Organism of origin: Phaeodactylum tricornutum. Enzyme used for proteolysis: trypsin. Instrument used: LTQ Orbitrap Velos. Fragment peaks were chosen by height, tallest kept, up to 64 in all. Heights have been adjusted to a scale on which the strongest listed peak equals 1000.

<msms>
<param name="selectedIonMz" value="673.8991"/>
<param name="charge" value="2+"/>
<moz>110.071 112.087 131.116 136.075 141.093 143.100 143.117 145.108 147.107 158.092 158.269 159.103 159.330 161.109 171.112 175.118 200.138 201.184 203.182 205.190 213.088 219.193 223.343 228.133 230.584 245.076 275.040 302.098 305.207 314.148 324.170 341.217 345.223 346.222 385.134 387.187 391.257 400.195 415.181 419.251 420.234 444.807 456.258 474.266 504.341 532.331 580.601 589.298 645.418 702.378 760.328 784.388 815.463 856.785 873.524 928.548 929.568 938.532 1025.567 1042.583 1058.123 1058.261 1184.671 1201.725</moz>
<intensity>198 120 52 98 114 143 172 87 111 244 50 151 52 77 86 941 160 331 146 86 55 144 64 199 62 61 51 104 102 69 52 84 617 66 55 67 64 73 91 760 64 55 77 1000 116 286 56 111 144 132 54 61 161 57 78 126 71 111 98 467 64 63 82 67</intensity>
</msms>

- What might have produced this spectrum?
  [+304.2054]-NILLN[+0.9840]EGIR
Conf.: 0.99

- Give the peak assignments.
  112.087 = imm. R-NH3, 143.117 = internal GI-CO, 158.092 = y(1)-NH3, 171.112 = internal GI, 175.118 = y(1), 245.076 = internal N[+0.9840]E, 302.098 = internal N[+0.9840]EG, 345.223 = y(3), 391.257 = a(1), 415.181 = internal LN[+0.9840]EG, 419.251 = b(1), 456.258 = y(4)-H2O, 474.266 = y(4), 504.341 = a(2), 532.331 = b(2), 589.298 = y(5), 645.418 = b(3), 702.378 = y(6), 815.463 = y(7), 873.524 = b(5), 928.548 = y(8), 1042.583 = b(7)-NH3

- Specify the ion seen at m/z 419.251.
  The ion b(1) gives the peak at m/z 419.251; it corresponds to the first residue (N), charge 1+.

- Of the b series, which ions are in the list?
  b1, b2, b3 and b5.

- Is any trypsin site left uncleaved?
  Zero.